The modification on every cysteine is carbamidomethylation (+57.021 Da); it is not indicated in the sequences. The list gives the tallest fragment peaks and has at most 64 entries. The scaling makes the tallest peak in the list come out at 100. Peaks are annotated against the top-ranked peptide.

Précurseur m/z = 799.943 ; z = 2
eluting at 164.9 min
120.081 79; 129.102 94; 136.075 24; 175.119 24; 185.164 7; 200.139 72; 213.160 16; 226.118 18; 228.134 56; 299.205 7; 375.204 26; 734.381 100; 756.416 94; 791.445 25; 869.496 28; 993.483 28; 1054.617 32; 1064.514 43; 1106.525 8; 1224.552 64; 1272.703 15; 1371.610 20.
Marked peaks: y6 = 756.416, a3 = 200.139, b3 = 228.134, y9 = 1054.617, y7 = 869.496, y1 = 175.119, y11 = 1272.703
Candidate peptides:
1. LGGVSMGKLPLGQWR (90%)
PTMs: none | Formula: C72H119N21O18S | Monoisotopic mass: 1597.8763 Da | Matched intensity: 36% | Cleavages seen: 6 of 14 | From protein: Dual-specificity RNA pseudouridine synthase RluF (PP_1191, Q88NL6) | Protein's organism: Pseudomonas putida | Order not shown by the fragments: L1-G3, S5-M6, G7-K8, P10-W14
Probably mixed in: NLFCACVPVEAYR, charge 2, m/z 799.88; its peaks: b3 = 375.204, y6 = 734.381, y8 = 993.483, y9 = 1064.514, y10 = 1224.552, y11 = 1371.610

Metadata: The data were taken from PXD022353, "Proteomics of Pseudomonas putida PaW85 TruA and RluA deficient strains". Sampled organism(s): Pseudomonas putida KT2440. Experimental condition: strain: PaW85 (KT2440 isogenic); material: whole cells; genotype: truA deletion; medium: M9 glucose + casamino acids; time: mid-log phase. enzyme=trypsin. Instrument for these spectra: LTQ Orbitrap XL.